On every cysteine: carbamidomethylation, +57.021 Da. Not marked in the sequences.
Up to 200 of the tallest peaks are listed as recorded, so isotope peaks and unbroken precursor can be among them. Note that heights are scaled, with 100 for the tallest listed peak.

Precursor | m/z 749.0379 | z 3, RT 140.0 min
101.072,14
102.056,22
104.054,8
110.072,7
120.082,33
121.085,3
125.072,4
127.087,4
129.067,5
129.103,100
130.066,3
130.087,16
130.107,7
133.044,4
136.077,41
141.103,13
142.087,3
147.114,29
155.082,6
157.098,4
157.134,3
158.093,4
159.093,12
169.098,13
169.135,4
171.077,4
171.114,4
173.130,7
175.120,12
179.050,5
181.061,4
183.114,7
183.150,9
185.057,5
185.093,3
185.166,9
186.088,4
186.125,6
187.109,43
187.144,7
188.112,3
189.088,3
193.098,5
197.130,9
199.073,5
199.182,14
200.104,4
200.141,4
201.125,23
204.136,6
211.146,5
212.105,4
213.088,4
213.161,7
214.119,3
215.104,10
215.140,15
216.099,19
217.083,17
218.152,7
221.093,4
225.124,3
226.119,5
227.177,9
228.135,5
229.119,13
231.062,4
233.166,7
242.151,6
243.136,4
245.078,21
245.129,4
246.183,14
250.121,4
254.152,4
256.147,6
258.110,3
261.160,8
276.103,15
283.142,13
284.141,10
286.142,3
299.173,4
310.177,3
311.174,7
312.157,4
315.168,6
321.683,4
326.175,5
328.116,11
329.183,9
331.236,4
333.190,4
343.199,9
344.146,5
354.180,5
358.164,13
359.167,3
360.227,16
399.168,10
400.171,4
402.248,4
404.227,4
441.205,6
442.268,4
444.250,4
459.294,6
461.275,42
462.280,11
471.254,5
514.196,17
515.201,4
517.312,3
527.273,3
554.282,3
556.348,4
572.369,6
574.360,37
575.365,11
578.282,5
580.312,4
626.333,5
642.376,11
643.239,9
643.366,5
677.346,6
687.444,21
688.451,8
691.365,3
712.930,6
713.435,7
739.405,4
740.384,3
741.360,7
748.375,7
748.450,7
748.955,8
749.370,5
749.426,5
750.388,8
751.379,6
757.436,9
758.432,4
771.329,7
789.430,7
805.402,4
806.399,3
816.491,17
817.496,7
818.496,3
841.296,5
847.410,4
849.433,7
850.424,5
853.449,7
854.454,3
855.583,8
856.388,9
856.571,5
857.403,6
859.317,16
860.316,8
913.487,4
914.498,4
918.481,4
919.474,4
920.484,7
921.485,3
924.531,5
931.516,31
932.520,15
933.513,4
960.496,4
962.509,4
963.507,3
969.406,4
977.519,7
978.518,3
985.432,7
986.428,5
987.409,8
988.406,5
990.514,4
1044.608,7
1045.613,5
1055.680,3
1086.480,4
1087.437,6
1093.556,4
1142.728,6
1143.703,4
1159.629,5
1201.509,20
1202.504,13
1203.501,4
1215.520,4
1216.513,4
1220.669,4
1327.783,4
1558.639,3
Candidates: {"DVKPWDDETDLDELLTNVK": 0.99}
Modified residues: none
Formula: C98H153N23O37
Theoretical neutral mass: 2244.0798 Da
Mass error: +5.4 ppm
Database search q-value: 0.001
Source protein: Translation elongation factor 1 subunit beta (EFB1, A0A1D8PM35)
Location: 133-151
Protein's organism: Candida albicans
Measured neutral mass: 2244.092 Da
Peptide ends: one end was not made by the enzyme
Order taken from the database: D1-V2, P4-W5
Annotation: y1 +K = 147.114; y2 +V = 246.183; y3 +N = 360.227; y4 +T = 461.275; y5 +L = 574.360; y6 +L = 687.444; y7 +E = 816.491; y8 +D = 931.516; y9 +L = 1044.608; y10 +D = 1159.629; b2 +DV = 215.104; b3 +K = 343.199; b5 +PW = 626.333; b6 +D = 741.360; b7 +D = 856.388; b8 +E = 985.432; b9 +T = 1086.480; b10 +D = 1201.509; y1-H2O = 129.103; y1-NH3 = 130.087; y4-NH3 = 444.250; y5-H2O = 556.348; b3-NH3 = 326.175; b13-NH3^2 = 771.329; a2 = 187.109; internal LTN-H2O = 311.174; internal TNV = 315.168; internal LTN = 329.183; internal DLD = 344.146; internal LDE = 358.164; internal PWD = 399.168; internal LLTN = 442.268; internal PWDD = 514.196; internal PWDDE = 643.239; imm(E) = 102.056; imm(W) = 159.093; y1-H2O iso1 = 130.107; a2 iso1 = 188.112; internal LDE iso1 = 359.167; internal PWD iso1 = 400.171; y4 iso1 = 462.280; internal PWDD iso1 = 515.201; y5 iso1 = 575.365; y6 iso1 = 688.451; y7 iso1 = 817.496; y7 iso2 = 818.496; y8 iso1 = 932.520; b8 iso1 = 986.428; y9 iso1 = 1045.613; b10 iso1 = 1202.504; b10 iso2 = 1203.501

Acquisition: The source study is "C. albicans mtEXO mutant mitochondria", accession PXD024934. Sampled organism(s): Candida albicans. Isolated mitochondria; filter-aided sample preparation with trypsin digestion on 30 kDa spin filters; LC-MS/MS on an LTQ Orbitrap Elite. Recorded for this sample: material: isolated mitochondria; extract: FASP trypsin digest. Proteolytic enzyme: trypsin. The mass spectrometer used was LTQ Orbitrap Elite, with HCD as the fragmentation method.